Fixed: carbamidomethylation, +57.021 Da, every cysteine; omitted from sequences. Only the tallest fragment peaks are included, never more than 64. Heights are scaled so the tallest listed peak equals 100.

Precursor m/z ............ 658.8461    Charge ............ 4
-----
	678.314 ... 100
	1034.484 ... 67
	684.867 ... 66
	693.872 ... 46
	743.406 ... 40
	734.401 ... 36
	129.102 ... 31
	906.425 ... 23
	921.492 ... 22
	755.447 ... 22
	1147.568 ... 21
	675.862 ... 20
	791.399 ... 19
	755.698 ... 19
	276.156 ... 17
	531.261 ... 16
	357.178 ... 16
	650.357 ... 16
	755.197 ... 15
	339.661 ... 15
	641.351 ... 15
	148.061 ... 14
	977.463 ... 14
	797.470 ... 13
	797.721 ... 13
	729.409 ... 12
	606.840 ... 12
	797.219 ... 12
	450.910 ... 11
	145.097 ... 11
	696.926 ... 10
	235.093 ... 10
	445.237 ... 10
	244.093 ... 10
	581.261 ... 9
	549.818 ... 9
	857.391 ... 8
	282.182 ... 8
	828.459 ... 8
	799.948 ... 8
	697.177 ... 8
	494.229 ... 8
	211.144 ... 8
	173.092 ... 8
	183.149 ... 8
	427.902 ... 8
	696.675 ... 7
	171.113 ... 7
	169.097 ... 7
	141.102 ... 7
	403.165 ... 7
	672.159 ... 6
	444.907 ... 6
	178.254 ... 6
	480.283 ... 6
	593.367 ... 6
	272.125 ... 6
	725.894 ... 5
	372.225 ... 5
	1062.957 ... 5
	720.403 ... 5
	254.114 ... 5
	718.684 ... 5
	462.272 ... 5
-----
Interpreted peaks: y(1) 148.061; y(2) 276.156; y(4) 494.229; y(5) 581.261; y(6) 678.314; y(6) 2+ 339.661; y(7) 791.399; y(8) 906.425; y(9) 977.463; y(10) 1034.484; y(11) 1147.568; b(2) 173.092; b(4) 372.225; b(11) 2+ 549.818; b(12) 2+ 606.840; b(13) 2+ 650.357; b(14) 2+ 693.872; b(15) 2+ 743.406; b(16) 2+ 799.948; b(17) 2+ 828.459; b(19) 2+ 921.492; b(13)-H2O 2+ 641.351; b(14)-H2O 2+ 684.867; b(15)-H2O 2+ 734.401; a(2) 145.097; internal LG 171.113; internal LP-CO 183.149; internal LP 211.144; internal GAD 244.093; internal PSS-H2O 254.114; internal PSS 272.125; internal LGAD 357.178; internal PSSM 403.165; internal PSSMK 531.261
Putative peptide: TAKATPRLASTNSSVLGADLPSSMKE [99%]
PTMs: none
Mass error: +0.6 ppm
Share of listed intensity explained: 69%
Bond coverage: 16 of 25
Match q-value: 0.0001
From protein: Treacle protein (TCOF1, Q13428)
Stretches of unproven order: T1-A2, K3-A4, T5-T11, S23-M24

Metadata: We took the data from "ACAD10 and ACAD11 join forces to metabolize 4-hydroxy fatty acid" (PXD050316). The sample was prepared from Homo sapiens. HA/SBP-tagged ACAD10 affinity-purified from HepG2 lysate with anti-HA or streptavidin beads; S-Trap digestion with trypsin/LysC; nano-LC reversed-phase C18 gradient; Orbitrap Fusion Lumos DDA with HCD, Orbitrap MS1/MS2; Proteome Discoverer Sequest search. Sample details: material: cell lysate affinity pull-down; extract: anti-HA pull-down. Spectra were acquired by HCD fragmentation; the instrument was Orbitrap Fusion Lumos.